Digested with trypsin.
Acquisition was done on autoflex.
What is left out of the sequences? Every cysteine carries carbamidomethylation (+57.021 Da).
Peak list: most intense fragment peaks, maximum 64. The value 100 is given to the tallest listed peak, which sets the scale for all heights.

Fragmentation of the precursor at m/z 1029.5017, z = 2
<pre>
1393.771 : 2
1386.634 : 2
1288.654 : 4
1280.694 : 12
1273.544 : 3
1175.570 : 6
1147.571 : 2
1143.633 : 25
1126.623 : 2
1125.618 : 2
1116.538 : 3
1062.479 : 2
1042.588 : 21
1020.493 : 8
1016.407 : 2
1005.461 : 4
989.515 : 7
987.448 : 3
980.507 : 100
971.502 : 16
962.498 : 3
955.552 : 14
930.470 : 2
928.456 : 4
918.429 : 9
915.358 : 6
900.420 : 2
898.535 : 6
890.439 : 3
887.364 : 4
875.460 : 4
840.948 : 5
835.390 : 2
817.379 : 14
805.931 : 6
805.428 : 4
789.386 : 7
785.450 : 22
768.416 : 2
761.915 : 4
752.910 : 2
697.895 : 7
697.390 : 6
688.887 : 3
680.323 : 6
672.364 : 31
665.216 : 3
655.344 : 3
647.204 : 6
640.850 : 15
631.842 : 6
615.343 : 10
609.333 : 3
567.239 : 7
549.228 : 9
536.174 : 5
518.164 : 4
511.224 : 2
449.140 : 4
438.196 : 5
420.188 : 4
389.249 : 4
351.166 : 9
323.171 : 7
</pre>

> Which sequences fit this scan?
1) (pyro)-QVS(ph)ASELHTSGILGPETLR | confident

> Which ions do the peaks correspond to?
389.25 is y3 +TLR, 615.34 is y5 +PE, 672.36 is y6 +G, 785.45 is y7 +L, 898.54 is y8 +I, 955.55 is y9 +G, 1042.59 is y10 +S, 1143.63 is y11 +T, 1280.69 is y12 +H, 640.85 is y12++, 1393.77 is y13 +L, 697.39 is y13++, 761.92 is y14++ +E, 805.43 is y15++ +S, 840.95 is y16++ +A, 449.14 is b4, 536.17 is b5 +S, 665.22 is b6 +E, 915.36 is b8 +LH, 1016.41 is b9 +T, 1273.54 is b12 +SGI, 1386.63 is b13 +L, 655.34 is y6-NH3, 768.42 is y7-NH3, 1125.62 is y11-H2O, 631.84 is y12-H2O++, 752.91 is y14-H2O++, 875.46 is y17-H3PO4++, 351.17 is b4-H3PO4, 438.20 is b5-H3PO4, 518.16 is b5-H2O, 567.24 is b6-H3PO4, 647.20 is b6-H2O, 680.32 is b7-H3PO4, 817.38 is b8-H3PO4, 918.43 is b9-H3PO4, 1005.46 is b10-H3PO4, 1062.48 is b11-H3PO4, 1175.57 is b12-H3PO4, 1288.65 is b13-H3PO4, 887.36 is a8, 980.51 is p-H3PO4++, 1020.49 is p-H2O++, 697.90 is y13++ M+1, 805.93 is y15++ M+1, 1126.62 is y11-H2O M+1